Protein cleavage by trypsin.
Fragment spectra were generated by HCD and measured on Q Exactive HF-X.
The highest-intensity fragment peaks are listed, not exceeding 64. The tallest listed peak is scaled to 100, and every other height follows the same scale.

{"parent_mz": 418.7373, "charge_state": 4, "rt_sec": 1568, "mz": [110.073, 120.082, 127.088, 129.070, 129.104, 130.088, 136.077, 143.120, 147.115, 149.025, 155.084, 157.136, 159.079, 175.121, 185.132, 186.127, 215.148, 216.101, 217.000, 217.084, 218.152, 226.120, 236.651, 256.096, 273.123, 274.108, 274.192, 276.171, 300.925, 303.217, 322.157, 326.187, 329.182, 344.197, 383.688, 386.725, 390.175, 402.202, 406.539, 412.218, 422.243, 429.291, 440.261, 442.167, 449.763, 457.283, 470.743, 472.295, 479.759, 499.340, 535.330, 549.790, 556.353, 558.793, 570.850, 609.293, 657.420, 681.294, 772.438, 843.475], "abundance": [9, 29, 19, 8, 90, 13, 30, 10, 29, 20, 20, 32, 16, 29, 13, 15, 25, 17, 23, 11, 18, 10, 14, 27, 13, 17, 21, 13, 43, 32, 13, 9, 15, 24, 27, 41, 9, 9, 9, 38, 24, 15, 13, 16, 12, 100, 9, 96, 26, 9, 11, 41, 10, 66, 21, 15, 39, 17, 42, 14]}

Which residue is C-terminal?
R, arginine.

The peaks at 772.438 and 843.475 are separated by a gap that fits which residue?
Here the gap is 71.037, a match for alanine (A) with its residue mass of 71.037.

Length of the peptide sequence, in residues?
Residue count: 16.

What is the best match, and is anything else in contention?
KSQIVGTDAN(+0.98)GKPVTR (very high, 99%)

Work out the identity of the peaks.
175.121 [y1] | 276.171 [y2] | 472.295 [y4] | 236.651 [y4^2] | 772.438 [y7] | 386.725 [y7^2] | 843.475 [y8] | 422.243 [y8^2] | 479.759 [y9^2] | 558.793 [y11^2] | 344.197 [b3] | 457.283 [b4] | 556.353 [b5] | 549.790 [y11-H2O^2] | 326.187 [b3-H2O] | 440.261 [b4-NH3] | 429.291 [a4] | 256.096 [GTD-H2O internal] | 274.108 [GTD internal]

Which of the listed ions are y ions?
y1, y2, y4, y7, y8, y9 and y11.

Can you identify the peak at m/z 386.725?
The peak at m/z 386.725 belongs to y7^2, i.e. the last 7 residues (NGKPVTR), charge 2+.

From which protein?
Transposase (KIJ12_07170, A0A9Q3SZI7, Leuconostoc gasicomitatum), residues 44 to 59.

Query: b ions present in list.
b3, b4 and b5.